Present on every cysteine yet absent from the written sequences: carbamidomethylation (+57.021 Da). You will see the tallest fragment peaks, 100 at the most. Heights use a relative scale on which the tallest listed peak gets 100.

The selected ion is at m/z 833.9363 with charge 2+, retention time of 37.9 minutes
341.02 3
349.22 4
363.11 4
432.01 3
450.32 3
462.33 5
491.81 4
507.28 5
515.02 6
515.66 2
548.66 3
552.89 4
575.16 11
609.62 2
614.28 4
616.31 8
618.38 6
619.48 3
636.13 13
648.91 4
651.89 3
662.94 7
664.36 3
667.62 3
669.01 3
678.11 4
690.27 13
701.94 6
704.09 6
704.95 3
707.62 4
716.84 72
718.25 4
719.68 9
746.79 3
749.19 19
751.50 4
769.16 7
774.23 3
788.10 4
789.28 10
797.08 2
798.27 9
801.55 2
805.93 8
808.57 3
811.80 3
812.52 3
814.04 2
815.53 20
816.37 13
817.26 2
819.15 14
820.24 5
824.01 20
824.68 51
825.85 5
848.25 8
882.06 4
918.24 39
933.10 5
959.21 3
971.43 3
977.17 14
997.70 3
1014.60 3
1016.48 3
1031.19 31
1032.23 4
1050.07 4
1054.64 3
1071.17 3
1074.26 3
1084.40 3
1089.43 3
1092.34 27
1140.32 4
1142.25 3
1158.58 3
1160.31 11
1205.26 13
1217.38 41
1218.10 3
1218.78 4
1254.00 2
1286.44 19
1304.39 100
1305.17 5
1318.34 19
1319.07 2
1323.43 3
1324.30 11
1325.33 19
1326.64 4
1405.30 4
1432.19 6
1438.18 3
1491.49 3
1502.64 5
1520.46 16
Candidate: AYKSGEIVEDLLSDK [0.99]
Formula: C73H119N17O27
Share of listed intensity explained: 63%
Bonds covered: 13 of 14
Residues the ladder does not order: S13-D14
Peak labels: b3 = 363.11, b4-H2O = 432.01, y5 = 575.16, b6 = 636.13, y6 = 690.27, y13 2+ = 716.84, b7 = 749.19, y14-H2O 2+ = 789.28, y14 2+ = 798.27, y7 = 819.15, parent-H2O 2+ = 824.68, b8 = 848.25, y8 = 918.24, b9-H2O = 959.21, b9 = 977.17, y9 = 1031.19, y9 isotope = 1032.23, b10-H2O = 1074.26, b10 = 1092.34, y10-H2O = 1142.25, y10 = 1160.31, b11 = 1205.26, y11 = 1217.38, y12-H2O = 1286.44, y12 = 1304.39, b12 = 1318.34, b14-H2O = 1502.64, b14 = 1520.46

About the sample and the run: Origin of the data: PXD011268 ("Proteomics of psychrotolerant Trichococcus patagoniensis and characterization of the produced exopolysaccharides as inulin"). Sampled organism(s): Trichococcus patagoniensis. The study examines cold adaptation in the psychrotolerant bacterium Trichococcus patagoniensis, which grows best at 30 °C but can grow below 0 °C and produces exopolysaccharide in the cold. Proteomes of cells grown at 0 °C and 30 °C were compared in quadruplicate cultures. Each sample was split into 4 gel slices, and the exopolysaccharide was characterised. Sample details: strain: DSM 18806T; material: cells; treatment: growth at 0 °C; extract: French press lysate, in-gel tryptic digest; fraction: gel slice b. The digesting enzyme was trypsin. Instrument: LTQ Orbitrap; fragmentation: CID. MS2 resolution: low (0.5 m/z tolerance).